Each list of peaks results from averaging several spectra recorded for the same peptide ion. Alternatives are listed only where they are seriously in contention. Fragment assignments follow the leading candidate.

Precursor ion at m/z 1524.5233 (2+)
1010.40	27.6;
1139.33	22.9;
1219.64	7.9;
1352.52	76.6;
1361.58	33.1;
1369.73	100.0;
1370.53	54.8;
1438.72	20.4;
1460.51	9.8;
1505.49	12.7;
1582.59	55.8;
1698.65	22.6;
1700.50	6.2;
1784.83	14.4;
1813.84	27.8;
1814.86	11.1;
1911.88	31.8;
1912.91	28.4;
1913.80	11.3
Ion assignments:
1352.52	y12
1582.59	y14 +DD
1911.88	y17 +EAE
1219.64	y11-H2O
1361.58	y25-H3PO4++
1912.91	y17 isotope
Leading candidate: [Acetyl]-DAPAES[Phospho]DAEEEAEDDDNEGDDSDNESK[Dimethyl]
Probability correct: 0.40
Other possibilities: [Acetyl]-DAPAESDAEEEAEDDDNEGDDS[Phospho]DNESK[Dimethyl] (0.10); [Acetyl]-DAPAESDAEEEAEDDDNEGDDSDNES[Phospho]K[Dimethyl] (0.10)

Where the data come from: The specimen is from Arabidopsis thaliana. The data were collected using CID fragmentation. Expect fragment mass errors of up to 0.5 m/z.